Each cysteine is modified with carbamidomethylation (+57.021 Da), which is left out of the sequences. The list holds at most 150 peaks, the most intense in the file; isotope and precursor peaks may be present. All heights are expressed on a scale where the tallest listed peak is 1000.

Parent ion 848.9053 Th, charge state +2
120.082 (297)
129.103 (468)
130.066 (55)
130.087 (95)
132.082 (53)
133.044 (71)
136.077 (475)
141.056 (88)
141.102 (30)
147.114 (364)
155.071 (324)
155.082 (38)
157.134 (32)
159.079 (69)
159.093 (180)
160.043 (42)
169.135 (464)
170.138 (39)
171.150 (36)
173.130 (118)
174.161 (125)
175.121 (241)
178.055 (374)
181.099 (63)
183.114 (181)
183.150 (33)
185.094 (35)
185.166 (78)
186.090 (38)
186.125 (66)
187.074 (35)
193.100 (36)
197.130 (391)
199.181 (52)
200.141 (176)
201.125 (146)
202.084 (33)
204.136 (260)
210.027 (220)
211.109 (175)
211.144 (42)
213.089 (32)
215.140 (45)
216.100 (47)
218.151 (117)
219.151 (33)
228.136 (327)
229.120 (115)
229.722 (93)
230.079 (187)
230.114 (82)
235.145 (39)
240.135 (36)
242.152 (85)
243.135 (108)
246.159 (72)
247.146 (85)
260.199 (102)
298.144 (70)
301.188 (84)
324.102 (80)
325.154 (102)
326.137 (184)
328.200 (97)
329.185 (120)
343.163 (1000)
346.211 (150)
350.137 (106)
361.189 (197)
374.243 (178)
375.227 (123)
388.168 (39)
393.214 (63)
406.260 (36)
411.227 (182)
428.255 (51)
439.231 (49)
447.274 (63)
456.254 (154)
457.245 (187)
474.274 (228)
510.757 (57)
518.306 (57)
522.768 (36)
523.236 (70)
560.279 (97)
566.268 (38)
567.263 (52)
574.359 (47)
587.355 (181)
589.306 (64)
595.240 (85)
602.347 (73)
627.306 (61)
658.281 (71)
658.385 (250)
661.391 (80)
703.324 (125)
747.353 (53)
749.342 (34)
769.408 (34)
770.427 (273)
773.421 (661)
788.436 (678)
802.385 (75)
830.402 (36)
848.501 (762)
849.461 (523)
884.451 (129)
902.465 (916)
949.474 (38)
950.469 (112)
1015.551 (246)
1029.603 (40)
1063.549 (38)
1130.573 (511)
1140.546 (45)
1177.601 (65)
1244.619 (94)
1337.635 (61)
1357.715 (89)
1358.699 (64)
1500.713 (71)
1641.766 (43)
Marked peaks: 147.114 [y(1)] | 204.136 [y(2)] | 374.243 [y(4)] | 574.359 [y(6)] | 661.391 [y(7)] | 950.469 [y(9)] | 1063.549 [y(10)] | 1177.601 [y(11)] | 589.306 [y(11)++] | 1337.635 [y(12)] | 197.130 [b(2)] | 747.353 [b(6)] | 129.103 [y(1)-H2O] | 130.087 [y(1)-NH3] | 186.125 [y(2)-H2O] | 169.135 [a(2)] | 133.044 [C(cam) immonium] | 136.077 [Y immonium] | 170.138 [a(2) isotope]
Leading candidate: PVYCNLCESSIGLGK (high, 95%)
Mass error: +0.0 ppm; Matched intensity: 18%; Source protein: Diacylglycerol kinase alpha (DGKA, P23743); Location: 216-230

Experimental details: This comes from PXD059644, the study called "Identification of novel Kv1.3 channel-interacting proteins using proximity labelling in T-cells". The biological source of the sample is Homo sapiens. The sample: strain: Jurkat clone E6-1; material: cells; medium: RPMI-1640 with 10% FBS. Proteins were subjected to digestion with trypsin. Instrument | Q Exactive. Charge deconvolution was applied to those fragments whose charge was readable.